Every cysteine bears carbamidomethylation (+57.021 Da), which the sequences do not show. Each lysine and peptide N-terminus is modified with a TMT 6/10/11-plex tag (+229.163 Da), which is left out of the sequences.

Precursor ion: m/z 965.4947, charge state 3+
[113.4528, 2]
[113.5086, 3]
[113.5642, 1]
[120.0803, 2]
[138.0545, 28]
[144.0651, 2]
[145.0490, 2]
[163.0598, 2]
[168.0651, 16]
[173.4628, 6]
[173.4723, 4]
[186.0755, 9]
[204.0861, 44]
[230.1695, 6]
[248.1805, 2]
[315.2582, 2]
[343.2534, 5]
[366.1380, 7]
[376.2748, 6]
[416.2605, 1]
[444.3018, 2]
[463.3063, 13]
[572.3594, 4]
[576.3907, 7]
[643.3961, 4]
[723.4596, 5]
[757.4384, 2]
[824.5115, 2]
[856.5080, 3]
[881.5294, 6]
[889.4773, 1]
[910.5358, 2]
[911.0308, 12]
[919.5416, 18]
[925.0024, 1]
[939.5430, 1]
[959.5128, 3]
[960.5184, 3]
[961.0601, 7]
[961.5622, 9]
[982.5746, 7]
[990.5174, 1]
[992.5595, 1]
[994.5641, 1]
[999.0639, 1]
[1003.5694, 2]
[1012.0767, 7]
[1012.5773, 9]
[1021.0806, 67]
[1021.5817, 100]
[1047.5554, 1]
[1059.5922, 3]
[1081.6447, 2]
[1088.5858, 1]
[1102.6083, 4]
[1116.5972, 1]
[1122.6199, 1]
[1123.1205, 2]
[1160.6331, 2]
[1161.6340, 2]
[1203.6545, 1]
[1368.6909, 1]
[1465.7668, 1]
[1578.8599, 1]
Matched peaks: y1 +K = 376.2748 | y2 +S = 463.3063 | y3 +I = 576.3907 | y4 +F = 723.4596 | y5 +T = 824.5115 | y6 +G = 881.5294 | y7 +T = 982.5746 | y8 +V = 1081.6447 | b1 +I = 343.2534 | b2 +T = 444.3018 | b3 +Q = 572.3594 | b4 +A = 643.3961 | b5 +N = 757.4384 | b6 +V = 856.5080 | b7-18 = 939.5430 | a1 = 315.2582 | ox HexNAc fragment = 138.0545 | ox HexNAc fragment = 144.0651 | ox HexNAc-2H2O = 168.0651 | ox HexNAc-H2O = 186.0755 | ox HexNAc = 204.0861 | ox HexHexNAc = 366.1380 | Y0^2 = 919.5416 | Y1^2 = 1021.0806 | Y2^2 = 1122.6199 | Y3^2 = 1203.6545 | Imm-F = 120.0803 | cleaved tag = 230.1695 | Y1^2 iso1 = 1021.5817 | Y2^2 iso1 = 1123.1205
Best match: ITQAN[Glycan:HexNAc2Hex4]VTGTFISK at M+2 (prob. 90%)
Modified residues: an N-glycan of composition HexNAc2Hex4 on N5
Monoisotopic mass: 2891.4415 Da
Matched intensity: 79%
Protein match: Endonuclease/exonuclease/phosphatase domain-containing protein (CTHT_0064350, G0SEN2)
Protein positions: 497-509
Species: Chaetomium thermophilum
Observed mass: 2893.462 Da (M+2 peak)

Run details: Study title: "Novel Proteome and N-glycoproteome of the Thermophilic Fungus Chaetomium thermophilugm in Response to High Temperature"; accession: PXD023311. The biological source of the sample is Thermochaetoides thermophila. Enzyme: trypsin. MS/MS on Q Exactive Plus, fragmentation by HCD.